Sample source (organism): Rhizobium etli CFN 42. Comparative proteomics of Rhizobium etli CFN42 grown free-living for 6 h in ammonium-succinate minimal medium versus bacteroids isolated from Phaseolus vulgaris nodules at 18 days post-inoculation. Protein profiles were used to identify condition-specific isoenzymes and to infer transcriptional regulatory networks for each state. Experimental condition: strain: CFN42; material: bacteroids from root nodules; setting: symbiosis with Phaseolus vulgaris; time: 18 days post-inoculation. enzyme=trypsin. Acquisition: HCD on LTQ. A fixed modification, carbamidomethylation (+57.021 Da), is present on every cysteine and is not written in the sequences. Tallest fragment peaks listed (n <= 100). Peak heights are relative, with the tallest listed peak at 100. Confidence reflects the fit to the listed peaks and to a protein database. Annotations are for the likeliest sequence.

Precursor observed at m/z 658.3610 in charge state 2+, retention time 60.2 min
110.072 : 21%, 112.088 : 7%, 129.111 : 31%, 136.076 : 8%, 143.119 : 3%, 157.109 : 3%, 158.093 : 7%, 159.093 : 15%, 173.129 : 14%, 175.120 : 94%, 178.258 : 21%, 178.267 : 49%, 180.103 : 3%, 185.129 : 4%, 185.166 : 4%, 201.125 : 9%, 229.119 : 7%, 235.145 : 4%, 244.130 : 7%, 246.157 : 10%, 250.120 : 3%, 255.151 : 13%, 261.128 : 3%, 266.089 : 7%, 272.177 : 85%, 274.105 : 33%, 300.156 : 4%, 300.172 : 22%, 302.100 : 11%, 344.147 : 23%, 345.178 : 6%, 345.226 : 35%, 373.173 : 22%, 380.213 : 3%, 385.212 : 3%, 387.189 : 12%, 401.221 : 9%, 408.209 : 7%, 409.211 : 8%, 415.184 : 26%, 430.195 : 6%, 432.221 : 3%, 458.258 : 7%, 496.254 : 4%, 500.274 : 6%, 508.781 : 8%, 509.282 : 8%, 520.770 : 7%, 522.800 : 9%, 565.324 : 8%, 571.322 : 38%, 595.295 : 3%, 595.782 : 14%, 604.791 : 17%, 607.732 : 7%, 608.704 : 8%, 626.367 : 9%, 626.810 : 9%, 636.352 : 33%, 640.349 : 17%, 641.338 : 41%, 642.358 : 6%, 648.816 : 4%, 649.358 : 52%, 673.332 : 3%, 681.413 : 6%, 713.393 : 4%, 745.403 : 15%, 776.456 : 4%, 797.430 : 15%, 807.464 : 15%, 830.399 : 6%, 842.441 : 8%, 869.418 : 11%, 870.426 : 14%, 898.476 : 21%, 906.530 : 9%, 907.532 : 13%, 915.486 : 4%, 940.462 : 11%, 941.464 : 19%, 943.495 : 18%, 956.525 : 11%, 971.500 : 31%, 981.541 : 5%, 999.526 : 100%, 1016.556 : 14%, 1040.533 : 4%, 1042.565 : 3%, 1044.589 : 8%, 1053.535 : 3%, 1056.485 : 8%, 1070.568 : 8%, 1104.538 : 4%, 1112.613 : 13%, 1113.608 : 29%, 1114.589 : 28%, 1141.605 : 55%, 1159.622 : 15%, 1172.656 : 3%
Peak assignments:
mz,ion
175.120,y(1) +R
246.157,y(2) +A
345.226,y(3) +V
571.322,y(5) +PE
458.258,y(8)(2+) +TSR
1016.556,y(9) +T
508.781,y(9)(2+)
565.324,y(10)(2+) +I
300.172,b(2) +WI
401.221,b(3) +T
745.403,b(6) +TSR
971.500,b(8) +PE
1070.568,b(9) +V
1141.605,b(10) +A
157.109,y(1)-18
158.093,y(1)-17
797.430,y(7)-17
898.476,y(8)-17
999.526,y(9)-17
1112.613,y(10)-17
1053.535,b(9)-17
272.177,a(2)
1113.608,a(10)
649.358,p-18(2+)
201.125,internal EV-28
229.119,internal EV
300.156,internal EVA
112.088,imm. R-17
159.093,imm. W
509.282,y(9)(2+) M+1
Call: WITTSRPEVAR
Conf.: secure, 99%
Next best: none found
PTMs: none
Molecular formula: C58H94N18O17
Precursor mass error: +2.3 ppm
Organism: Rhizobium etli
Neutral mass: 1314.707 Da